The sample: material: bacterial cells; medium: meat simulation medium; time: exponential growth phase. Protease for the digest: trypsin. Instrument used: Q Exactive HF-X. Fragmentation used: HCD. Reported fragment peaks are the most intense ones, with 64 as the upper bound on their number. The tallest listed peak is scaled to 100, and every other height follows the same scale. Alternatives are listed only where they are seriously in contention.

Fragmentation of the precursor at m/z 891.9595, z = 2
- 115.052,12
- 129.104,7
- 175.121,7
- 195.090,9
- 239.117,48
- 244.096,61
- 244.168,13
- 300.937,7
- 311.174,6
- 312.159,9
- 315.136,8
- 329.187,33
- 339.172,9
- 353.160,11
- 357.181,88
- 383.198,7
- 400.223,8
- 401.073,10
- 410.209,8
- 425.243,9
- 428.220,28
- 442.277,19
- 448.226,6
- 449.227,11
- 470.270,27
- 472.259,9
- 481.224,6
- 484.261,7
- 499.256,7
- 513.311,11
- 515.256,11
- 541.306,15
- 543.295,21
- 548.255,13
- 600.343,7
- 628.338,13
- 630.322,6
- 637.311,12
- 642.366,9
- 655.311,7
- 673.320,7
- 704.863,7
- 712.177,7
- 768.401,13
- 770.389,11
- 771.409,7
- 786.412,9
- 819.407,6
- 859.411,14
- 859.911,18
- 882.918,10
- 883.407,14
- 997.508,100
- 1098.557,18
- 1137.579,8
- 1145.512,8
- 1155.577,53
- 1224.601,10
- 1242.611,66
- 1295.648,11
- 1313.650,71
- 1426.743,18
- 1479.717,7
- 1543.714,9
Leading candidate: GGEIIASGTPEEVANNPK
Confidence: 99%
Calculated mass: 1781.8796 Da
Explained intensity: 65%
Backbone bonds with an ion: 13 of 17
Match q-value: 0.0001
From protein: UvrABC system protein A (uvrA, A0AAW9JU16)
Residues: 568-585
Order taken from the database: P10-E11, P17-K18
Peaks accounted for:
- 115.052,12 b2
- 129.104,7 y1-H2O
- 175.121,7 ?
- 195.090,9 ?
- 239.117,48 ?
- 244.096,61 b3
- 244.168,13 y2
- 300.937,7 ?
- 311.174,6 ?
- 312.159,9 ?
- 315.136,8 ?
- 329.187,33 a4
- 339.172,9 b4-H2O
- 353.160,11 ?
- 357.181,88 b4
- 383.198,7 ?
- 400.223,8 ?
- 401.073,10 ?
- 410.209,8 ?
- 425.243,9 ?
- 428.220,28 ?
- 442.277,19 ?
- 448.226,6 ?
- 449.227,11 ?
- 470.270,27 b5
- 472.259,9 y4
- 481.224,6 ?
- 484.261,7 ?
- 499.256,7 y9++
- 513.311,11 a6
- 515.256,11 ?
- 541.306,15 b6
- 543.295,21 y5
- 548.255,13 ?
- 600.343,7 a7
- 628.338,13 b7
- 630.322,6 ?
- 637.311,12 ?
- 642.366,9 y6
- 655.311,7 ?
- 673.320,7 ?
- 704.863,7 y14-H2O++
- 712.177,7 ?
- 768.401,13 b9-H2O
- 770.389,11 ?
- 771.409,7 y7
- 786.412,9 b9
- 819.407,6 ?
- 859.411,14 ?
- 859.911,18 ?
- 882.918,10 ?
- 883.407,14 ?
- 997.508,100 y9
- 1098.557,18 y10
- 1137.579,8 y11-H2O
- 1145.512,8 ?
- 1155.577,53 y11
- 1224.601,10 y12-H2O
- 1242.611,66 y12
- 1295.648,11 y13-H2O
- 1313.650,71 y13
- 1426.743,18 y14
- 1479.717,7 ?
- 1543.714,9 ?
Probable second peptide in the scan: THNQGVFDAYTPEM[Oxidation]R (2+, m/z 891.41): 175.121 [y1], 239.117 [b2], 353.160 [b3], 481.224 [b4], 548.255 [y4], 637.311 [b6], 883.407 [y7], 1145.512 [y9], 1543.714 [y13]